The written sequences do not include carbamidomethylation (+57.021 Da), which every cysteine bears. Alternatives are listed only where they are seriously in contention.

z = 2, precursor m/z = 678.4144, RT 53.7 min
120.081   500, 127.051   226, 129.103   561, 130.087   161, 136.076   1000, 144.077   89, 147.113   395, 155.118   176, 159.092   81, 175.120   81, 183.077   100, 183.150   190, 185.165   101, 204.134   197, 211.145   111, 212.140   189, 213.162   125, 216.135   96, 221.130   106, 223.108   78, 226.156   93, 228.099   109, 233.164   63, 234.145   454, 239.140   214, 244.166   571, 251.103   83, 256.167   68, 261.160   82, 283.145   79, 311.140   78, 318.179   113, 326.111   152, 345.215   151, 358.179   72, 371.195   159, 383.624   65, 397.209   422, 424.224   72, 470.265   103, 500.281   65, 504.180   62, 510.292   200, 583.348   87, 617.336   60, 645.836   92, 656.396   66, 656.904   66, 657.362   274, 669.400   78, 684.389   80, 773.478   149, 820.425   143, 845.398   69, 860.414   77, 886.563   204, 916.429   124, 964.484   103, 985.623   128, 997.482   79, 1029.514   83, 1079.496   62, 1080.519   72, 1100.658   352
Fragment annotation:
- 147.113: y1 +K
- 244.166: y2 +P
- 345.215: y3 +T
- 773.478: y7
- 886.563: y8 +L
- 985.623: y9 +V
- 1100.658: y10 +D
- 256.167: b2 +(+26.02)-TK
- 371.195: b3 +D
- 470.265: b4 +V
- 583.348: b5 +L
- 684.389: b6 +T
- 129.103: y1-H2O
- 130.087: y1-NH3
- 226.156: y2-H2O
- 239.140: b2-NH3
- 656.396: a6
ID: (+26.02)-TKDVLTITLTPK - highly likely
Monoisotopic mass: 1354.8072 Da; Precursor mass error: +5.2 ppm; Cleavages seen: 8 of 11; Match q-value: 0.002

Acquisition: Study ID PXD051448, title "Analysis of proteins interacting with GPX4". Taxonomy: Homo sapiens. The sample: strain: A375; material: cell lysate; genotype: empty vector; extract: anti-Flag immunoprecipitation. Enzyme: trypsin. Fragmentation: HCD; instrument: LTQ Orbitrap.